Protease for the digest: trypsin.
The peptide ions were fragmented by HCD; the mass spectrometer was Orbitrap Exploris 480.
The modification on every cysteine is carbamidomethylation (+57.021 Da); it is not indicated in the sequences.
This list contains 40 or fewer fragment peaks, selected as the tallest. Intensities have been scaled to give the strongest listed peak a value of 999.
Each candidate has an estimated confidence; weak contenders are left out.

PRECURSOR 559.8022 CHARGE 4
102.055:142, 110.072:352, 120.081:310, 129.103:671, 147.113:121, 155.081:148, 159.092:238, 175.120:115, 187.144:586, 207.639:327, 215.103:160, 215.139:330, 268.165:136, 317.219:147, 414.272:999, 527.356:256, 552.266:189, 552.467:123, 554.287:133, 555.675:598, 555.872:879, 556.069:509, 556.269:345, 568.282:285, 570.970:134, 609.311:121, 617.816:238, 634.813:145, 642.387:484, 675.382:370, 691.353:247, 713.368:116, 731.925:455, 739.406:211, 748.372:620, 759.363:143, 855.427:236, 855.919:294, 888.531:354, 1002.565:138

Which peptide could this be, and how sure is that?
VDWKETPAAHVFNVDLPGLK
Assignment confidence: 99%
Other candidates: -

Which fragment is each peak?
imm. E = 102.055 | imm. H = 110.072 | imm. F = 120.081 | y1-18 = 129.103 | y1 = 147.113 | PG internal = 155.081 | imm. W = 159.092 | y4^2 = 207.639 | b2 = 215.103 | LPG internal = 268.165 | y3 = 317.219 | y4 = 414.272 | y5 = 527.356 | b10^2 = 568.282 | b11^2 = 617.816 | y6 = 642.387 | b12^2 = 691.353 | y14^2 = 739.406 | b13^2 = 748.372 | b6 = 759.363 | b15^2 = 855.427 | y9 = 1002.565

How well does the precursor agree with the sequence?
Theoretical m/z 559.7995; mass error +4.9 ppm.

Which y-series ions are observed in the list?
y1, y3, y4, y5, y6, y9 and y14.

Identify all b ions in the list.
b2, b6, b10, b11, b12, b13 and b15.